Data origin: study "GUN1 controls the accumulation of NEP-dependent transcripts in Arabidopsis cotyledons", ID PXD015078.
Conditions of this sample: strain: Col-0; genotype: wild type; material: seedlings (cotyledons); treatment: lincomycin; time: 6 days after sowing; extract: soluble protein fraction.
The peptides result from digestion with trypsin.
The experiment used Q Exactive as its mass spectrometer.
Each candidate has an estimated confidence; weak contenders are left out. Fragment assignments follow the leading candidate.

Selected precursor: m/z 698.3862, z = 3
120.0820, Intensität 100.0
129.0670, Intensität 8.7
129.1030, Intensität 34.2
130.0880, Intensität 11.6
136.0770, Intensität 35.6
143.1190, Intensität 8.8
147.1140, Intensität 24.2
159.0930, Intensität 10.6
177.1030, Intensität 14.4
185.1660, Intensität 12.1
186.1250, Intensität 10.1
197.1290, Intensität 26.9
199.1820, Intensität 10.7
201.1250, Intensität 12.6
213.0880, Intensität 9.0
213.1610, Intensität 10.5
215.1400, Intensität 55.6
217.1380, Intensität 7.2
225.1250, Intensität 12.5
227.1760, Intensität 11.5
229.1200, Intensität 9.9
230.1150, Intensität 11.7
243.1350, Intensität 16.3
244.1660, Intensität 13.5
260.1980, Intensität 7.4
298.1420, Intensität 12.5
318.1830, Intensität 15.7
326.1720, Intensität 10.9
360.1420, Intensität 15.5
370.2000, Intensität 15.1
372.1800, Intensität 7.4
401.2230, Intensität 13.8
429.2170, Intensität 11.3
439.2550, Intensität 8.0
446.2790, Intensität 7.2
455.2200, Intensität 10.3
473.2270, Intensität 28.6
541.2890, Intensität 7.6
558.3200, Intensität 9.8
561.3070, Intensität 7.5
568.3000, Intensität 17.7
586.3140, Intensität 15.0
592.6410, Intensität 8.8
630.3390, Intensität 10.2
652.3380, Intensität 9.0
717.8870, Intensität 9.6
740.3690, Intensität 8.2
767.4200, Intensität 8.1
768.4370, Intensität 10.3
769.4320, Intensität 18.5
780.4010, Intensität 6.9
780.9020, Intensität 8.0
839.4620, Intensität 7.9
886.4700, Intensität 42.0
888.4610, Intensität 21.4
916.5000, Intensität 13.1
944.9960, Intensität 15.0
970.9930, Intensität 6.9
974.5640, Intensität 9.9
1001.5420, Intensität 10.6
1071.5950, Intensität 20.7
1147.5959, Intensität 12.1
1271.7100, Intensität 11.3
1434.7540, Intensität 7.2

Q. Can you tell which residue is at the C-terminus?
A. Lysine (K)

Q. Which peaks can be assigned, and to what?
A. 120.0820 imm. F; 129.1030 y1-H2O; 130.0880 y1-NH3; 136.0770 imm. Y; 147.1140 y1; 159.0930 imm. W; 185.1660 internal IV-CO; 186.1250 internal GK; 201.1250 internal SI; 213.1610 internal IV; 215.1400 a2; 225.1250 b2-H2O; 229.1200 internal LD; 243.1350 b2; 260.1980 y2; 318.1830 internal IGF; 326.1720 internal PLD; 429.2170 b4-H2O; 446.2790 y3; 561.3070 y4; 717.8870 y12 2+; 740.3690 internal PLDDWL; 767.4200 y13 2+; 886.4700 y7; 1071.5950 y9; 1271.7100 y11; 1434.7540 y12

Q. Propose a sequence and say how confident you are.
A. EIGFIVYSIGKPLDDWLK (very high)

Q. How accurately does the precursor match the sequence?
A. The deviation from the calculated m/z of 698.3821 is +5.9 ppm.

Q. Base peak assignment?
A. The signal at m/z 120.0820 is annotated imm. F: the immonium ion of phenylalanine.